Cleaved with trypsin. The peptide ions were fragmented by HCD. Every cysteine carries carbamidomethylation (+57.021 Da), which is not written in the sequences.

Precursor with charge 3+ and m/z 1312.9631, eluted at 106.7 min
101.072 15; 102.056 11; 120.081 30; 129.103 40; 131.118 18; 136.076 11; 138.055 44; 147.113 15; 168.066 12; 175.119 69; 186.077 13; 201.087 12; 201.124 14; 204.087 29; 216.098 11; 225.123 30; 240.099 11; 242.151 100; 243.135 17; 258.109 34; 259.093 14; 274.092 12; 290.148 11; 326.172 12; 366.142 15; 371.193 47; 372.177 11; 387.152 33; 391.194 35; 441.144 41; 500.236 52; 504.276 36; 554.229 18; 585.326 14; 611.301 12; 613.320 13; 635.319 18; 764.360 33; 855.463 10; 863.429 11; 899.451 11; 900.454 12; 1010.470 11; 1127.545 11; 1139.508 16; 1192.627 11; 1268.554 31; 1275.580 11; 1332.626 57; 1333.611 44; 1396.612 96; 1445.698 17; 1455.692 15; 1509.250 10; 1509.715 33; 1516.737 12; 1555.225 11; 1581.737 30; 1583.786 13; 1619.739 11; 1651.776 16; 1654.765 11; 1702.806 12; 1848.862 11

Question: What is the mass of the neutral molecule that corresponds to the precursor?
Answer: First m/z − 1.00728, then × 3: 3935.867 Da.

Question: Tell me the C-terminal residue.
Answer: Arginine, R.

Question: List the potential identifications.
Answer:
1. LQEELSQAESTIDELKEQVDAALGAEEM[Oxidation]VEMLTDR (0.99)

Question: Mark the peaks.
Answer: y1 175.119, y2 290.148, y3 391.194, y4 504.276, y5 635.319, y6 764.360, y7 863.429, y8 1010.470, y9 1139.508, y10 1268.554, y12 1396.612, y15 1651.776, y28^2 1555.225, b2 242.151, b3 371.193, b4 500.236, b5 613.320, b8 899.451, y13-CH4SO 1445.698, y14-CH4SO 1516.737, y16-CH4SO 1702.806, b2-NH3 225.123, b27-NH3^2 1455.692, a5 585.326, internal AE 201.087, internal LS 201.124, internal SQ 216.098, internal QE-H2O 240.099, internal EL 243.135, internal QE 258.109, internal EE 259.093, internal EEL 372.177, internal QEE 387.152, Imm-Q 101.072, Imm-E 102.056, b8 iso1 900.454

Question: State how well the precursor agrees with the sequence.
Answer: The deviation from the calculated m/z of 1312.9574 is +4.3 ppm.

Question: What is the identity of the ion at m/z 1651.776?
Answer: The peak at m/z 1651.776 is the ion y15, which here means the last 15 residues (AALGAEEMVEMLTDR), charge 1+.